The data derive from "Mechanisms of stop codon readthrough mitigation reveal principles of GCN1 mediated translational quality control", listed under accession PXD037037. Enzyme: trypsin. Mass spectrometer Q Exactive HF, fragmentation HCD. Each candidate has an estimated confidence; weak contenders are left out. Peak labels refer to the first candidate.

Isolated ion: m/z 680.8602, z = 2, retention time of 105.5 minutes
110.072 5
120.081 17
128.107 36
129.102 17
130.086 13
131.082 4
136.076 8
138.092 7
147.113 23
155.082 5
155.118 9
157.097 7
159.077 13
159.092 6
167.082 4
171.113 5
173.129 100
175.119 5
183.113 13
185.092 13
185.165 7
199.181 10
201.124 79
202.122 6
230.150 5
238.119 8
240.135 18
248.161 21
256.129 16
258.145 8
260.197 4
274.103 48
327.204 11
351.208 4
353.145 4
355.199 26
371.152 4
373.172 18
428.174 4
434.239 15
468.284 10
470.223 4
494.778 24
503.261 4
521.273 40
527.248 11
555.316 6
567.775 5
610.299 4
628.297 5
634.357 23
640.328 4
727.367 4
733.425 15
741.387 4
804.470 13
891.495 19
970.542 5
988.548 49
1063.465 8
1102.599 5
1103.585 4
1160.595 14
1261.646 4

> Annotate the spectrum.
y1 at 147.113; y2 at 248.161; y3 at 434.239; y4 at 521.273; y5 at 634.357; y6 at 733.425; y7 at 804.470; y8 at 891.495; y9 at 988.548; y9(2+) at 494.778; y10 at 1103.585; y11 at 1160.595; y12 at 1261.646; b2 at 201.124; b3 at 258.145; b4 at 373.172; b5 at 470.223; b7 at 628.297; b8 at 727.367; y1-18 at 129.102; y1-17 at 130.086; y4-18 at 503.261; y9-18 at 970.542; b2-18 at 183.113; b3-18 at 240.135; a2 at 173.129; a3 at 230.150; internal TG-28 at 131.082; internal PS-28 at 157.097; internal TG at 159.077; internal PS-18 at 167.082; internal AV at 171.113; internal PS at 185.092; internal PSA-18 at 238.119; internal PSA at 256.129; internal TGD at 274.103; internal PSAV at 355.199; internal PSAVI at 468.284; internal PSAVIS at 555.316; Imm-W at 159.092

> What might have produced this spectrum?
VTGDPSAVISWTK [confident]

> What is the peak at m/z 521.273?
That's y4 at m/z 521.273, in other words the last 4 residues (SWTK), charge 1+.